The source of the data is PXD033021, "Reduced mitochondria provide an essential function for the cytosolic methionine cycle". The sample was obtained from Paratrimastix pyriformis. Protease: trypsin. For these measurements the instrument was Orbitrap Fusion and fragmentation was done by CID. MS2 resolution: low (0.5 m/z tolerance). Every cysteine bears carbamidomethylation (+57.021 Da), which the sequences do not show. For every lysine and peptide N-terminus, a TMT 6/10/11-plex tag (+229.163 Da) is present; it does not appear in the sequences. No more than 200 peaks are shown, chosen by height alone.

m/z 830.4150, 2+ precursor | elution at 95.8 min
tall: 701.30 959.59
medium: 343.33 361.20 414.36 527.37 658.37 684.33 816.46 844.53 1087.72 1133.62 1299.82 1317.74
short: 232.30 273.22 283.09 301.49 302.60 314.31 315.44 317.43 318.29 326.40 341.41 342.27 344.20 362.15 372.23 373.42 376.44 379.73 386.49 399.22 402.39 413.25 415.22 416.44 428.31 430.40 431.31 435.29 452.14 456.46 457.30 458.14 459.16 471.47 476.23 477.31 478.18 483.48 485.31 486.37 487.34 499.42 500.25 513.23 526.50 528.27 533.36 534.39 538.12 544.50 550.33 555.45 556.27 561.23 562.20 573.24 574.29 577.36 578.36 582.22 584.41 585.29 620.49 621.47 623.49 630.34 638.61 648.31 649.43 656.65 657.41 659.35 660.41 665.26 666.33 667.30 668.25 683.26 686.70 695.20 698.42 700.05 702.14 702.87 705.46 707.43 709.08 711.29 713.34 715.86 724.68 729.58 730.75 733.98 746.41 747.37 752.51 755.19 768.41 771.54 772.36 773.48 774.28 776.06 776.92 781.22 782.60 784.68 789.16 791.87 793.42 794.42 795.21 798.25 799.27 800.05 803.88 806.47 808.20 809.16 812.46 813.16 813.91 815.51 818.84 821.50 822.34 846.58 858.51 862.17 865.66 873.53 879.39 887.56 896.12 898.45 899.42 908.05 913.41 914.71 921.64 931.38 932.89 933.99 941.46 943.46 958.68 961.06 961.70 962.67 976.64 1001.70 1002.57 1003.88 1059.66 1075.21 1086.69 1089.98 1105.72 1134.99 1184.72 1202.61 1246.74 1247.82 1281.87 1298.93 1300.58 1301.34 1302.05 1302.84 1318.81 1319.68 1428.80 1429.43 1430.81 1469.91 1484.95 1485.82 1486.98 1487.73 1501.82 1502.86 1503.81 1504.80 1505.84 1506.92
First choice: LALMADDQPDEGR
Assignment confidence: 0.99
Modified residues: only the fixed ones
Chemical formula: C66[13C]4H115N18[15N]O25S
Calculated mass: 1658.8137 Da
Share of listed intensity explained: 72%
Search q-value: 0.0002
Protein: Nuclear pore complex protein (PAPYR_2969, A0ABQ8UNH9)
Protein positions: 1044-1056
Order taken from the database: none
Peak annotations:
- 315.44: a1
- 343.33: b1
- 361.20: y3
- 362.15: y3 isotope
- 386.49: a2
- 414.36: b2
- 415.22: b2 isotope
- 476.23: y4
- 477.31: y4 isotope
- 499.42: a3
- 527.37: b3
- 528.27: b3 isotope
- 573.24: y5
- 574.29: y5 isotope
- 658.37: b4
- 659.35: b4 isotope
- 683.26: y6-H2O
- 684.33: y6-NH3
- 701.30: y6
- 702.14: y6 isotope
- 729.58: b5
- 730.75: b5 isotope
- 799.27: y7-NH3
- 816.46: y7
- 821.50: precursor-H2O^2
- 844.53: b6
- 931.38: y8
- 959.59: b7
- 1002.57: y9
- 1059.66: a8
- 1087.72: b8
- 1133.62: y10
- 1246.74: y11
- 1247.82: y11 isotope
- 1299.82: b10
- 1317.74: y12
- 1318.81: y12 isotope
- 1428.80: b11
- 1485.82: b12
- 1486.98: b12 isotope